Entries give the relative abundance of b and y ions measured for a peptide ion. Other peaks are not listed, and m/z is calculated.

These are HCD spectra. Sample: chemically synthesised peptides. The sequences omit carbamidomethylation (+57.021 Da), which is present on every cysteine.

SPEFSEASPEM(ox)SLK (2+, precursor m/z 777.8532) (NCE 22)
147.1128(130) = y1+
185.0921(250) = b2+
260.1969(40) = y2+
314.1347(690) = b3+
347.2289(100) = y3+
461.2031(500) = b4+
494.2643(70) = y4+
548.2351(280) = b5+
621.2896(40) = y11++
623.3069(30) = y5+
677.2777(400) = b6+
685.8109(150) = y12++
720.3597(920) = y6+
734.3372(430) = y13++
748.3148(550) = b7+
807.3917(1000) = y7+
835.3469(360) = b8+
878.4288(860) = y8+
1007.4714(420) = y9+
1061.4421(30) = b10+
1094.5034(870) = y10+
1208.4775(40) = b11+
1241.5718(460) = y11+
1295.5096(20) = b12+
1370.6144(150) = y12+
1408.5936(70) = b13+

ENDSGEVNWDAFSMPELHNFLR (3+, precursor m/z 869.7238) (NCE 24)
175.1190(65) = y1+
244.0928(151) = b2+
288.2030(21) = y2+
343.6903(21) = y5++
359.1198(108) = b3+
400.2323(11) = y6++
435.2714(32) = y3+
446.1518(65) = b4+
503.1732(43) = b5+
513.2800(430) = y8++
549.3143(75) = y4+
578.8002(118) = y9++
622.3162(183) = y10++
632.2158(86) = b6+
686.3733(97) = y5+
695.8505(172) = y11++
731.2842(65) = b7+
731.3690(183) = y12++
788.8824(376) = y13++
799.4573(43) = y6+
845.3271(32) = b8+
881.9221(452) = y14++
928.4999(21) = y7+
938.9436(1000) = y15++
988.4778(677) = y16++
1025.5527(581) = y8+
1031.4065(21) = b9+
1052.9991(183) = y17++
1081.5099(409) = y18++
1125.0259(237) = y19++
1156.5931(75) = y9+
1182.5393(258) = y20++
1217.4706(21) = b11+
1243.6252(140) = y10+
1390.6936(54) = y11+
1461.7307(32) = y12+
1576.7577(21) = y13+

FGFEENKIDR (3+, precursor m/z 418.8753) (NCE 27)
175.1190(100) = y1+
205.0972(180) = b2+
290.1459(70) = y2+
323.1876(40) = y5++
352.1656(10) = b3+
387.7089(40) = y6++
403.2299(140) = y3+
452.2302(160) = y7++
525.7643(320) = y8++
531.3250(60) = y4+
554.2751(1000) = y9++
645.3679(100) = y5+
774.4105(120) = y6+
903.4531(100) = y7+

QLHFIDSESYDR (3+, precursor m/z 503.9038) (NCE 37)
175.1190(590) = y1+
227.1082(10) = y3++
263.6423(20) = b4++
290.1459(320) = y2+
379.2088(310) = b3+
436.1750(60) = y7++
453.2092(350) = y3+
526.2772(230) = b4+
540.2413(1000) = y4+
639.3613(40) = b5+
669.2839(180) = y5+
754.3882(30) = b6+
756.3159(230) = y6+
871.3428(170) = y7+
1131.4952(10) = y9+